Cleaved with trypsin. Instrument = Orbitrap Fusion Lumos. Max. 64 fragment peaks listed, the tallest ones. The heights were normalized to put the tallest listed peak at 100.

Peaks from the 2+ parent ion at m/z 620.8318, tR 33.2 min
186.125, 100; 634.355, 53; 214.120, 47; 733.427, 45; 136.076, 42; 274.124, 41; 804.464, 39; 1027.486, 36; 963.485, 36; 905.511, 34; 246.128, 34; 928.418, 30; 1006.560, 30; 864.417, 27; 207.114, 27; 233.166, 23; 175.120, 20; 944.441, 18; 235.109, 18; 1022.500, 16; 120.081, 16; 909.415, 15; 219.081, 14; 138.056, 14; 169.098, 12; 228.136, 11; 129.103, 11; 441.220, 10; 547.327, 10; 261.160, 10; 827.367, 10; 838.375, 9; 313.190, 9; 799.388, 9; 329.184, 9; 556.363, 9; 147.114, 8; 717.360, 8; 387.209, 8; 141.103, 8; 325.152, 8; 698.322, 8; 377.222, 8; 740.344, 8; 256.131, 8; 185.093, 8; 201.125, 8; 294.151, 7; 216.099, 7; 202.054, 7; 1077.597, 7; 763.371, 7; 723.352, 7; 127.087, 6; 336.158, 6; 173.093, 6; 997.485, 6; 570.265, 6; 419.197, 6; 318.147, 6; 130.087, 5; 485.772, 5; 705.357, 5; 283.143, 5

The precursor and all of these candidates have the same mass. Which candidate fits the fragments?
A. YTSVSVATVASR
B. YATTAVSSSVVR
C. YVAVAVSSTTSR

Choice B, YATTAVSSSVVR.

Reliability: almost certain, 99%
Peak assignments: 136.08 is immonium Y, 175.12 is y1, 207.11 is a2, 235.11 is b2, 318.15 is b3-H2O, 336.16 is b3, 419.20 is b4-H2O, 547.33 is y5, 634.36 is y6, 733.43 is y7, 763.37 is b8-H2O, 804.46 is y8, 905.51 is y9, 1006.56 is y10, 1077.60 is y11